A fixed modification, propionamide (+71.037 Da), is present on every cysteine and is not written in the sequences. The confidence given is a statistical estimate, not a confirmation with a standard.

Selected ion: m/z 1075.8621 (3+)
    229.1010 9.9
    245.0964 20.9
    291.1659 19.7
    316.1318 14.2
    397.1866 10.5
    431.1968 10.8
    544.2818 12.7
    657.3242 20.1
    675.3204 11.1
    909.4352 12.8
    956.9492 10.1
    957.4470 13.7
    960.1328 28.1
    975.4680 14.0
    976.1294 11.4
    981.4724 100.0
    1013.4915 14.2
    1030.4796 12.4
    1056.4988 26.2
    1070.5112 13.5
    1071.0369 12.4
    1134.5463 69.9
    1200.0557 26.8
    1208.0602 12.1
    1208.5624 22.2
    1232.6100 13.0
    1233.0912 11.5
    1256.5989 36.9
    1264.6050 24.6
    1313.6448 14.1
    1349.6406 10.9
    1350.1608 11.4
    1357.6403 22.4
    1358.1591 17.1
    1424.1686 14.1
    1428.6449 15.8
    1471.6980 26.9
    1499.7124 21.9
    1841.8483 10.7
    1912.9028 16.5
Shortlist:
  LGIPM[Oxidation]SVLMGANIANEVADEKFCETTIGSK - 0.55
  LGIPMSVLM[Oxidation]GANIANEVADEKFCETTIGSK - 0.45
The fragments leave the site open.
Source protein: Glycerol-3-phosphate dehydrogenase [NAD(+)], cytoplasmic (GPD1, Q5EA88)
Precursor neutral mass: 3224.564 Da
Identified fragments, assuming the first:
  981.4724 y27^3
  1134.5463 y21^2
  1256.5989 y23^2
  1471.6980 y27^2
  1200.0557 y22^2
  1056.4988 y9
  1499.7124 y13
  245.0964 int. PM[Oxidation]
  657.3242 y11^2
  291.1659 y3
  1912.9028 y17
  1428.6449 y12
  1013.4915 y18^2
  1313.6448 y11
  957.4470 y17^2 iso1
  1070.5112 y19^2
  909.4352 y8
  544.2818 int. PM[Oxidation]SVL
  675.3204 int. PM[Oxidation]SVLM
  1349.6406 y25^2
  431.1968 int. PM[Oxidation]SV
  1841.8483 y16
  956.9492 y17^2

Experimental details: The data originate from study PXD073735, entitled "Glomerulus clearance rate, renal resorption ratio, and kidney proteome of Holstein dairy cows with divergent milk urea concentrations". This sample is of Bos taurus origin. Recorded for this sample: strain: German Holstein; material: kidney cortex and medulla; medium: total mixed ration, 15% crude protein. Proteolytic enzyme: trypsin. The experiment used Q Exactive HF as its mass spectrometer.